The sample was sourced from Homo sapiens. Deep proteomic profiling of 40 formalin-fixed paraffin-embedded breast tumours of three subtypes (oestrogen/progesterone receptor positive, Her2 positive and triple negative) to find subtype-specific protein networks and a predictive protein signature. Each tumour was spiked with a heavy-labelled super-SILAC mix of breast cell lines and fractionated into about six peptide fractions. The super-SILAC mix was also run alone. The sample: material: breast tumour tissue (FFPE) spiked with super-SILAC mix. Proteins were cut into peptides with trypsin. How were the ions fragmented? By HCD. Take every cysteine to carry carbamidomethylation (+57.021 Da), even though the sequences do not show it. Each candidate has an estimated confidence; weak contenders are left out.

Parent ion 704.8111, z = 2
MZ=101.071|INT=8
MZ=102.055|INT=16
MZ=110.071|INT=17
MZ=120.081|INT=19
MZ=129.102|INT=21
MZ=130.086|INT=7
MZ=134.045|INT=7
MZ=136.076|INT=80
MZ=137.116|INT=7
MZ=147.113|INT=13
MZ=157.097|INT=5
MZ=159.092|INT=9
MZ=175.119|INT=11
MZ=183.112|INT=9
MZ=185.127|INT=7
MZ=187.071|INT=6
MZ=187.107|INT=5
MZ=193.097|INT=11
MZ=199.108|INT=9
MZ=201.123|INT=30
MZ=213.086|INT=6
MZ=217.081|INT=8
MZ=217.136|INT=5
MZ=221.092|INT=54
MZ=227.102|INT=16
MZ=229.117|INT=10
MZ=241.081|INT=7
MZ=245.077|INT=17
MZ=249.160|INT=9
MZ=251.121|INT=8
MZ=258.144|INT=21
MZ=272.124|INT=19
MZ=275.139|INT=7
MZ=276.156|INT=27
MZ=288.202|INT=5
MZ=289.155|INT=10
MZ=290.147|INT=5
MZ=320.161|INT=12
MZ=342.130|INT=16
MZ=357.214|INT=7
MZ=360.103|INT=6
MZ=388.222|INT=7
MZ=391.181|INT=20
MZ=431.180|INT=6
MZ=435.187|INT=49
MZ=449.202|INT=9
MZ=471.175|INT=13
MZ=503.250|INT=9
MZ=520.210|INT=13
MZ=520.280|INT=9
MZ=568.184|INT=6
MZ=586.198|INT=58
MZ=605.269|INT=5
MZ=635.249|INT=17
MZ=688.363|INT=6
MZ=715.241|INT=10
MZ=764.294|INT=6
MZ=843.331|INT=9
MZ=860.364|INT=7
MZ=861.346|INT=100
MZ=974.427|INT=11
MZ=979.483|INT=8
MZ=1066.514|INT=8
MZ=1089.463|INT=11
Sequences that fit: {"YGVDIPEDEN(deam)EK": 0.99}
Mods: deamidation on N10; Chemical formula: C60H89N13O26; Bonds covered: 9 of 11; Observed mass: 1407.608 Da; Residues the ladder does not order: Y1-G2, D8-E9
Assignments:
MZ=101.071|INT=8 [?]
MZ=102.055|INT=16 [immonium E]
MZ=110.071|INT=17 [?]
MZ=120.081|INT=19 [?]
MZ=129.102|INT=21 [y1-H2O]
MZ=130.086|INT=7 [y1-NH3]
MZ=134.045|INT=7 [?]
MZ=136.076|INT=80 [immonium Y]
MZ=137.116|INT=7 [?]
MZ=147.113|INT=13 [y1]
MZ=157.097|INT=5 [int GV]
MZ=159.092|INT=9 [?]
MZ=175.119|INT=11 [?]
MZ=183.112|INT=9 [?]
MZ=185.127|INT=7 [?]
MZ=187.071|INT=6 [?]
MZ=187.107|INT=5 [?]
MZ=193.097|INT=11 [a2]
MZ=199.108|INT=9 [int PE-CO]
MZ=201.123|INT=30 [int DI-CO]
MZ=213.086|INT=6 [?]
MZ=217.081|INT=8 [int ED-CO]
MZ=217.136|INT=5 [?]
MZ=221.092|INT=54 [b2]
MZ=227.102|INT=16 [int PE]
MZ=229.117|INT=10 [int DI]
MZ=241.081|INT=7 [?]
MZ=245.077|INT=17 [int ED]
MZ=249.160|INT=9 [?]
MZ=251.121|INT=8 [?]
MZ=258.144|INT=21 [y2-H2O]
MZ=272.124|INT=19 [int GVD]
MZ=275.139|INT=7 [?]
MZ=276.156|INT=27 [y2]
MZ=288.202|INT=5 [?]
MZ=289.155|INT=10 [?]
MZ=290.147|INT=5 [?]
MZ=320.161|INT=12 [b3]
MZ=342.130|INT=16 [int PED]
MZ=357.214|INT=7 [?]
MZ=360.103|INT=6 [int DEN(deam)]
MZ=388.222|INT=7 [?]
MZ=391.181|INT=20 [y3]
MZ=431.180|INT=6 [y7^2]
MZ=435.187|INT=49 [b4]
MZ=449.202|INT=9 [?]
MZ=471.175|INT=13 [int PEDE]
MZ=503.250|INT=9 [?]
MZ=520.210|INT=13 [?]
MZ=520.280|INT=9 [?]
MZ=568.184|INT=6 [?]
MZ=586.198|INT=58 [int PEDEN(deam)]
MZ=605.269|INT=5 [?]
MZ=635.249|INT=17 [y5]
MZ=688.363|INT=6 [?]
MZ=715.241|INT=10 [int PEDEN(deam)E]
MZ=764.294|INT=6 [y6]
MZ=843.331|INT=9 [y7-H2O]
MZ=860.364|INT=7 [?]
MZ=861.346|INT=100 [y7]
MZ=974.427|INT=11 [y8]
MZ=979.483|INT=8 [?]
MZ=1066.514|INT=8 [?]
MZ=1089.463|INT=11 [y9]